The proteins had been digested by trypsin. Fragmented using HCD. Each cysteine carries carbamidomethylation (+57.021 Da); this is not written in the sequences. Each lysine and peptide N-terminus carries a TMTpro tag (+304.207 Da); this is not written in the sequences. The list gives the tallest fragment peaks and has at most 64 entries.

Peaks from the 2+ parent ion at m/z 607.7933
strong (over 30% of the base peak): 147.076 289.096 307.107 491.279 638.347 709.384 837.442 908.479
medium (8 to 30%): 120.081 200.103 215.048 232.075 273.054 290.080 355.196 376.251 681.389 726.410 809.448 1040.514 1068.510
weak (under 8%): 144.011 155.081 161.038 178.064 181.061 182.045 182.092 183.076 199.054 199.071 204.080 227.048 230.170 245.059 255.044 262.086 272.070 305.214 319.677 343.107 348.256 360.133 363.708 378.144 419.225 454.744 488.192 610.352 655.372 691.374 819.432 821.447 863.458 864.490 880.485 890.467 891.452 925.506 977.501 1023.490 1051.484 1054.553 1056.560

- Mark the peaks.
  y1 147.076, y2 307.107, y3 378.144, b1 376.251, b2 491.279, b3 638.347, b4 709.384, b5 837.442, b6 908.479, b7 1068.510, y2-H2O 289.096, y2-NH3 290.080, y3-H2O 360.133, y4-H2O 488.192, b4-H2O 691.374, b5-H2O 819.432, b6-H2O 890.467, b6-NH3 891.452, b7-NH3 1051.484, a1 348.256, a3 610.352, a4 681.389, a5 809.448, a6 880.485, a7 1040.514, AQ internal 200.103, AC-CO internal 204.080, AC internal 232.075, imm F 120.081, cleaved tag 305.214

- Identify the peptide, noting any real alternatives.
  ADFAQACQ
Posterior probability: 99%

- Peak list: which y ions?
  y1, y2 and y3.

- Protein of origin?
  Pyruvate carboxylase, mitochondrial (Pc, Q05920), residues 125 to 132; number of other genes with the same peptide: 1.

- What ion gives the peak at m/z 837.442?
  Ion: b5. m/z: 837.442. Corresponds to the first 5 residues (ADFAQ), charge 1+.

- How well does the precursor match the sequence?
  The error is -0.1 ppm relative to the theoretical m/z of 607.7934.